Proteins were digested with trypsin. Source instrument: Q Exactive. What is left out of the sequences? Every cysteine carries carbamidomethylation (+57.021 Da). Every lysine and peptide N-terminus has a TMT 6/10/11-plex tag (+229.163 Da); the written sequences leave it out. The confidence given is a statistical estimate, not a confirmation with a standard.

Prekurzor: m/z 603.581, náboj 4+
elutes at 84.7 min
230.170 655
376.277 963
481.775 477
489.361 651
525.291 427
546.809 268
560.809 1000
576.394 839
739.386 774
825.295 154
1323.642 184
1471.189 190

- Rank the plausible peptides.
  EKMDSALEDLNMSLK (99%)

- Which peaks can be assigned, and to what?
    230.17 tag ion
  376.28 y1
  481.78 b4^2+
  489.36 y2
  525.29 b5^2+
  560.81 b6^2+
  576.39 y3
  739.39 b9^2+